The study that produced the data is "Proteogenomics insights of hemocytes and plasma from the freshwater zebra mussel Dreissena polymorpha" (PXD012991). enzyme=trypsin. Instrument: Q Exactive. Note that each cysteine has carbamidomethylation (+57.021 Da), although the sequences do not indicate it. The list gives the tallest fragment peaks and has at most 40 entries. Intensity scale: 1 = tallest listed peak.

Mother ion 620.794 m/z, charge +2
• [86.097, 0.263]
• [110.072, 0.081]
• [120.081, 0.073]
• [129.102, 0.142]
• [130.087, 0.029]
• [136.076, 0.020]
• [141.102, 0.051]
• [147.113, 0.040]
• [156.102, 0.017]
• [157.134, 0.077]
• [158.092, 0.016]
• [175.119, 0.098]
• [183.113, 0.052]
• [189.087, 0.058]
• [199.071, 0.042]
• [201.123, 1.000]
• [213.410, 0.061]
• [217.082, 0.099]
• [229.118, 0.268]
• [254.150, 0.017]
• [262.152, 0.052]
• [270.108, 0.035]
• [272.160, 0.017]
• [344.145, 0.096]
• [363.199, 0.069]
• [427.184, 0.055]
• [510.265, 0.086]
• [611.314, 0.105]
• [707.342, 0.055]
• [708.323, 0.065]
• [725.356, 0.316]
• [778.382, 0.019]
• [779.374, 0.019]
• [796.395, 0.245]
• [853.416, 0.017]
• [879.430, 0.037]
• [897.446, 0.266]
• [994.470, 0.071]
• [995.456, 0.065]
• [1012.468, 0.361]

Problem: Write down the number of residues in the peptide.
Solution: The peptide has 11 residues.

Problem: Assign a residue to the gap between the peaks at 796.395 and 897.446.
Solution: The match is threonine (T): gap 101.051, residue mass 101.048.

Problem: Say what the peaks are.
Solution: L/I immonium = 86.10, F immonium = 120.08, y1-NH3 = 158.09, y1 = 175.12, TS internal = 189.09, DT-H2O internal = 199.07, a2 = 201.12, DT internal = 217.08, b2 = 229.12, y2 = 262.15, b3 = 344.15, y3 = 363.20, b4-H2O = 427.18, y4 = 510.27, y5 = 611.31, y6-H2O = 707.34, y6-NH3 = 708.32, y6 = 725.36, y7-H2O = 778.38, y7-NH3 = 779.37, y7 = 796.40, y8-H2O = 879.43, y8 = 897.45, y9 = 1012.47

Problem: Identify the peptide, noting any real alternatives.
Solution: DLDTANTFTSR, very strong

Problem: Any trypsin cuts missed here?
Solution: It has none.

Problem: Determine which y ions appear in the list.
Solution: y1, y2, y3, y4, y5, y6, y7, y8 and y9.

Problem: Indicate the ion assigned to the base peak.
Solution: The ion at m/z 201.123 is a2, corresponding to the first 2 residues (DL), charge 1+, minus CO.

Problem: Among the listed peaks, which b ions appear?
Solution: b2 and b3.